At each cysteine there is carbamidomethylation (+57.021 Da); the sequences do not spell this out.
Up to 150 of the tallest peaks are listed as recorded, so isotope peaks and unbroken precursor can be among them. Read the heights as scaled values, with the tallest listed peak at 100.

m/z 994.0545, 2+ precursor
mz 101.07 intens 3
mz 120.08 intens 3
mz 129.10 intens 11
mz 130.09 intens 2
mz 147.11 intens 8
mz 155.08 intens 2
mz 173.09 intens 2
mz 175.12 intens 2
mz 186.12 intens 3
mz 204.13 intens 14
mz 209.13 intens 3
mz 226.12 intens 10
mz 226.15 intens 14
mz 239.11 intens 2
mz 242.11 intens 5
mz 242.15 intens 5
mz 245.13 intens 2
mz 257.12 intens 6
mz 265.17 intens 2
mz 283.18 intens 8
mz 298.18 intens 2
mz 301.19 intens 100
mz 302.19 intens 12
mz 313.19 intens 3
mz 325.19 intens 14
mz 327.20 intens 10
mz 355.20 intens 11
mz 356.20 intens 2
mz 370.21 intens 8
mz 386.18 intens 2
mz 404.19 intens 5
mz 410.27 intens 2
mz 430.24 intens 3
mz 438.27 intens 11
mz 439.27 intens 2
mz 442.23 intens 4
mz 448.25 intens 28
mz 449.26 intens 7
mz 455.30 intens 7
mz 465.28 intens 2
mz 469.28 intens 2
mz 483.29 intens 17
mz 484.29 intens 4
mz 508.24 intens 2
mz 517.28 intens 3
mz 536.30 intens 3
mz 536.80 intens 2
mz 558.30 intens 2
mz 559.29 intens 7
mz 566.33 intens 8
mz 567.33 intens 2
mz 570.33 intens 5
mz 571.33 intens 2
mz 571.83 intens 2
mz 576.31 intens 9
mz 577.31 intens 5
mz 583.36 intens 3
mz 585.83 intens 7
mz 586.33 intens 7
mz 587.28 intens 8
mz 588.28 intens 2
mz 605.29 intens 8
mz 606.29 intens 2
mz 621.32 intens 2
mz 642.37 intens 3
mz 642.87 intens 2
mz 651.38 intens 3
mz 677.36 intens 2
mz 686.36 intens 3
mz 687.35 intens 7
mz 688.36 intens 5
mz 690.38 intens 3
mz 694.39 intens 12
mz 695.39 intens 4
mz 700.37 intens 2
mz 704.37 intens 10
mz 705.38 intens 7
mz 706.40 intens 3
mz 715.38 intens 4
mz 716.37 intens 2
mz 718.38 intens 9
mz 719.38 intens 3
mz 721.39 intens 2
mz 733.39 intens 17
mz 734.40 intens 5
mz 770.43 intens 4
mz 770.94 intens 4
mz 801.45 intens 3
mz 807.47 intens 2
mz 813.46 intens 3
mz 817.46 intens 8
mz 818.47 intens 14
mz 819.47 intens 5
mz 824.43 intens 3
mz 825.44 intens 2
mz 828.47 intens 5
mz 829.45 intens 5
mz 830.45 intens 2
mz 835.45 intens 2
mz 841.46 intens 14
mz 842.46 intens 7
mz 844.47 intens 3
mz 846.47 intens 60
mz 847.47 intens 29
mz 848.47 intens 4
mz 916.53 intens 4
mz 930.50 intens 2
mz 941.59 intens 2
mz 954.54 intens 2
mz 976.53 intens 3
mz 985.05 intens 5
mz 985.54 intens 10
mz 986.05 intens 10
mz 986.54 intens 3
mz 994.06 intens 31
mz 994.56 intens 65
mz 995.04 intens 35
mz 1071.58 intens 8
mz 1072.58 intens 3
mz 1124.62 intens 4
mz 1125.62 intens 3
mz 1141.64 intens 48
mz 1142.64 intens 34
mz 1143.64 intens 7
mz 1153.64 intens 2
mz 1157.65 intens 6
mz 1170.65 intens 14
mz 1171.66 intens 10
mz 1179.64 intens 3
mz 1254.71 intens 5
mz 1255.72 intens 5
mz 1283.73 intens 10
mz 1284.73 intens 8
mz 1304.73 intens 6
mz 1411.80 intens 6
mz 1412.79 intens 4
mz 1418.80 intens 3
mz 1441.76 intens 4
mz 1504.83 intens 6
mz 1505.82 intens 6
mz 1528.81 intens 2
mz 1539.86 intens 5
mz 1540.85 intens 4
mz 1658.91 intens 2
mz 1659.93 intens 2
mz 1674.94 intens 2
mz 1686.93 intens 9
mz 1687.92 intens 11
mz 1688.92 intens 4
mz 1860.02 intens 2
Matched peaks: 147.11: y1 +K; 204.13: y2 +G; 301.19: y3 +P; 448.25: y4 +F; 576.31: y5 +Q; 704.37: y6 +Q; 817.46: y7 +I; 916.53: y8 +V; 1141.64: y10 +PQ; 1254.71: y11 +I; 1504.83: y13 +SY; 226.15: b2 +KP; 313.19: b3 +S; 370.21: b4 +G; 483.29: b5 +I; 570.33: b6 +S; 733.39: b7 +Y; 846.47: b8 +I; 1071.58: b10 +PQ; 536.30: b10(2+); 1170.65: b11 +V; 585.83: b11(2+); 1283.73: b12 +I; 642.37: b12(2+); 1411.80: b13 +Q; 706.40: b13(2+); 1539.86: b14 +Q; 770.43: b14(2+); 1686.93: b15 +F; 129.10: y1-18; 130.09: y1-17; 186.12: y2-18; 283.18: y3-18; 430.24: y4-18; 559.29: y5-17; 687.35: y6-17; 209.13: b2-17; 465.28: b5-18; 715.38: b7-18; 828.47: b8-18; 835.45: b15-17(2+); 455.30: a5; 985.05: p-18(2+); 985.54: p-17(2+); 994.06: p(2+); 155.08: int(PG); 226.12: int(PQ); 242.11: int(PSG); 242.15: int(IQ); 245.13: int(FP); 257.12: int(QQ); 325.19: int(PQV); 355.20: int(PSGI); 404.19: int(QQF); 438.27: int(IPQV); 442.23: int(PSGIS); 469.28: int(QVIQ); 517.28: int(IQQF); 566.33: int(PQVIQ); 605.29: int(PSGISY); 694.39: int(PQVIQQ); 101.07: Imm-Q; 120.08: Imm-F; 302.19: y3 M+1; 356.20: int(PSGI) M+1; 439.27: int(IPQV) M+1; 449.26: y4 M+1; 536.80: b10(2+) M+1; 567.33: int(PQVIQ) M+1; 571.33: b6 M+1; 577.31: y5 M+1; 586.33: b11(2+) M+1; 606.29: int(PSGISY) M+1; 642.87: b12(2+) M+1; 688.36: y6-17 M+1; 695.39: int(PQVIQQ) M+1; 705.38: y6 M+1; 734.40: b7 M+1; 847.47: b8 M+1; 848.47: b8 M+2; 986.05: p-17(2+) M+1; 994.56: p(2+) M+1; 1072.58: b10 M+1; 1142.64: y10 M+1; 1143.64: y10 M+2; 1171.66: b11 M+1; 1284.73: b12 M+1; 1412.79: b13 M+1; 1540.85: b14 M+1
Top hit: KPSGISYIPQVIQQFPGK
Reliability: high, 99%
Molecular formula: C93H147N23O25
Precursor mass error: +0.3 ppm
Matched intensity: 78%
Residues whose order the peaks leave open: K1-P2, P9-Q10

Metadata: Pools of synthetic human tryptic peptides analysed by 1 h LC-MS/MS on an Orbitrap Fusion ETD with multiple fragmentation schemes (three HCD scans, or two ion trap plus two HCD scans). The sample: run type: standard. Fragmentation technique: HCD. No biological sample was used; the peptides were synthesised.